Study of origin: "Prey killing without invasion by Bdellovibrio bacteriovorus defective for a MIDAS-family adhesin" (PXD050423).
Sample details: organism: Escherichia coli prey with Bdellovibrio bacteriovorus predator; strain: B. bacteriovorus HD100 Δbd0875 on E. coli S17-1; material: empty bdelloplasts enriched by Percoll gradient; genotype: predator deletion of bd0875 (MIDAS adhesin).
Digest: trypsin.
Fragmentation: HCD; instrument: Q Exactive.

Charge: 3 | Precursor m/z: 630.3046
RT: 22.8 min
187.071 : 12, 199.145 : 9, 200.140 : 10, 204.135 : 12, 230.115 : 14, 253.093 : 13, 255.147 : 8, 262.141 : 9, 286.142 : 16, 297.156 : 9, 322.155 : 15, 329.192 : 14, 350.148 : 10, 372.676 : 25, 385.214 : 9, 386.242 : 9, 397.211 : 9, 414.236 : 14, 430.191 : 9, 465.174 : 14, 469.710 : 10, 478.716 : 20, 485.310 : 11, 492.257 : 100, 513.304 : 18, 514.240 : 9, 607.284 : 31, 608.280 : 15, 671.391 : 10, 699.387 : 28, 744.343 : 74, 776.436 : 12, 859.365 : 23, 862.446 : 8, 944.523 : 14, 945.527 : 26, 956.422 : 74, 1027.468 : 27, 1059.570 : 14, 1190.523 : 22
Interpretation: KGEVVWYAPDHDYGPR
Match confidence: very high, 99%
Mods: none | Calculated mass: 1887.8904 Da | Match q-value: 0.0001 | Residues the ladder does not order: K1-V4, G14-R16
Peak annotations:
492.257: y4
744.343: y6
956.422: y8
607.284: y5
699.387: b6
1027.468: y9
372.676: y6^2
859.365: y7
1190.523: y10
478.716: y8^2
513.304: b5
286.142: GEV internal
322.155: WY-CO internal
465.174: PDHD internal
329.192: y3
414.236: b4
253.093: DH internal
187.071: GE internal
485.310: a5
350.148: WY internal
671.391: a6
469.710: y8-H2O^2
514.240: y9^2
199.145: VV internal
397.211: b4-NH3
297.156: b3-H2O
386.242: a4
430.191: y7^2
255.147: y2-NH3
862.446: b7